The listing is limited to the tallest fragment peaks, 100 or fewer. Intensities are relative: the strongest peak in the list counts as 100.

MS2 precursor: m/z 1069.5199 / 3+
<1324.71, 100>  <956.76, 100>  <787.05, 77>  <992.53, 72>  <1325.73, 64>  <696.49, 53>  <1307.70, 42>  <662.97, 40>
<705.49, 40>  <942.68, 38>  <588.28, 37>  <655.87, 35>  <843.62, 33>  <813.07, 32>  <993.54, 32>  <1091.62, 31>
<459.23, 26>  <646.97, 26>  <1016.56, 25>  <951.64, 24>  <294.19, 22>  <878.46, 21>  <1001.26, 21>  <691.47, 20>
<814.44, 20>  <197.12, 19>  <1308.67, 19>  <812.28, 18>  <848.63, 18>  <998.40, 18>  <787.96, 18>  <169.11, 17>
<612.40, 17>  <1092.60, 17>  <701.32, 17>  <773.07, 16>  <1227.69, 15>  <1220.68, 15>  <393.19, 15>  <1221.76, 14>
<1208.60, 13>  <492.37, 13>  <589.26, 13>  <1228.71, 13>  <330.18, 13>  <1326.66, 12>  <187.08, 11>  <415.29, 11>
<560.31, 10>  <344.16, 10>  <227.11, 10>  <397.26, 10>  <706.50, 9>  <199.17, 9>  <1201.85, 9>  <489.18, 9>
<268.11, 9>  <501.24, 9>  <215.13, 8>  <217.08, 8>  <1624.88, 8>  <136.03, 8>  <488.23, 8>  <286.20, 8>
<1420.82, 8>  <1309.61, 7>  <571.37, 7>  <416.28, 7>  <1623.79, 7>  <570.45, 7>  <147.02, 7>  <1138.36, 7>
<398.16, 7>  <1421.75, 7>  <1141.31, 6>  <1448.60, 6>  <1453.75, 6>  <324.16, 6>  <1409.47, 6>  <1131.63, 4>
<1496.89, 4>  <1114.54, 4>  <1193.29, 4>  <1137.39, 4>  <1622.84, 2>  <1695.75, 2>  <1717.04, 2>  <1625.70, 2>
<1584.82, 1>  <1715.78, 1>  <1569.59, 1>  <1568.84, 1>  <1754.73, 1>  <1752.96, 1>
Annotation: 147.02 -> y1 | 294.19 -> y2 | 393.19 -> y3 | 492.37 -> y4 | 992.53 -> y9 | 1091.62 -> y10 | 1220.68 -> y11 | 1307.70 -> y12 | 1420.82 -> y13 | 1496.89 -> y27++ | 998.40 -> y27+++ | 215.13 -> b2 | 1623.79 -> b15 | 812.28 -> b15++ | 701.32 -> y6-H2O | 187.08 -> a2 | 197.12 -> b2-H2O or y3++ | 136.03 -> Imm-Y | 993.54 -> y9 13C | 1092.60 -> y10 13C | 1421.75 -> y13 13C | 1624.88 -> b15 13C
Proposed peptides: {"LTPPVQEEMGHCDSVYLSEVGDTQVVVFK": "99%"}
Elemental formula: C141H220N34O47S2; Theoretical neutral mass: 3205.5312 Da; Error: +2.1 ppm; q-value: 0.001; Neutral mass: 3205.538 Da; Residues the ladder does not order: L1-T2, P3-V15, G21-V25

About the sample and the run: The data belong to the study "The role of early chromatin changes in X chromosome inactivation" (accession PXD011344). Source species: Mus musculus. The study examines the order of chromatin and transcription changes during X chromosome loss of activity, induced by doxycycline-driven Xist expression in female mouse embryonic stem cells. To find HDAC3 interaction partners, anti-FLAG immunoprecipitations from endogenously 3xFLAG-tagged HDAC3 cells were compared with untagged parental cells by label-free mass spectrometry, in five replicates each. Experimental condition: strain: TX1072 female embryonic stem cell line or derived clone; material: embryonic stem cell nuclear extract; extract: anti-FLAG immunoprecipitation, on-bead digest. Peptides were produced with trypsin as the protease. Fragment spectra were generated by HCD and measured on Orbitrap Fusion. The fragment scans are low resolution (about ±0.5 m/z).